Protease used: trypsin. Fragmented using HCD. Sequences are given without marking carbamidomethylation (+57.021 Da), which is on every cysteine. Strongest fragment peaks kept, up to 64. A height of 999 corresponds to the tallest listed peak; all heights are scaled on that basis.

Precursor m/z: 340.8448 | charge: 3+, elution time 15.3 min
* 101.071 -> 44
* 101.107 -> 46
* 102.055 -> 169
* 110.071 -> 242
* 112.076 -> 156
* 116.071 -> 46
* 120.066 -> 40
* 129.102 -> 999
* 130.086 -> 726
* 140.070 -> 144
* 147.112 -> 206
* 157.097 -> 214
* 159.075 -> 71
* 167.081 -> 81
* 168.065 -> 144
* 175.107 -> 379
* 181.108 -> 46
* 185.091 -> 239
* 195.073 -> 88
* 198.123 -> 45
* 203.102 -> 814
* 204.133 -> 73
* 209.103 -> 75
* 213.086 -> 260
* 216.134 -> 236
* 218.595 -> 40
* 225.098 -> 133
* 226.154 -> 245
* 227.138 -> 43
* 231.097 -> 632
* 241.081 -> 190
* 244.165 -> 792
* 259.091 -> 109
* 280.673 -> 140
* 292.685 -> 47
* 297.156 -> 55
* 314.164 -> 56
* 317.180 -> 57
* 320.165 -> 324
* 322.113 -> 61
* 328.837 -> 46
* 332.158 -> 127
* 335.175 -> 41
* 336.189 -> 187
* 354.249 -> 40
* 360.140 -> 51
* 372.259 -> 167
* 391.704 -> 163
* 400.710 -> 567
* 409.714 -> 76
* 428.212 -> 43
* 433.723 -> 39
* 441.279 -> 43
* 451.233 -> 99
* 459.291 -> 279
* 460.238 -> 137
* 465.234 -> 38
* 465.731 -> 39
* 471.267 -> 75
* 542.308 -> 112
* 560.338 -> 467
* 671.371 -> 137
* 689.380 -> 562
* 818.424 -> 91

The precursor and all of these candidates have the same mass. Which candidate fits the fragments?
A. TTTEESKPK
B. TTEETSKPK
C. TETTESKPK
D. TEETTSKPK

B

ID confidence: 99%
Identified fragments:
147.112 → y1
244.165 → y2
372.259 → y3
459.291 → y4
560.338 → y5
280.673 → y5²⁺
689.380 → y6
818.424 → y7
409.714 → y7²⁺
460.238 → y8²⁺
203.102 → b2
129.102 → y1-H2O
130.086 → y1-NH3
226.154 → y2-H2O
227.138 → y2-NH3
354.249 → y3-H2O
441.279 → y4-H2O
671.371 → y6-H2O
336.189 → y6-H2O²⁺
400.710 → y7-H2O²⁺
451.233 → y8-H2O²⁺
185.091 → b2-H2O
175.107 → a2
198.123 → internal SK-H2O
213.086 → internal TE-H2O
216.134 → internal SK
231.097 → internal TE
241.081 → internal EE-H2O
259.091 → internal EE
317.180 → internal TSK
360.140 → internal TEE
101.107 → K immonium
102.055 → E immonium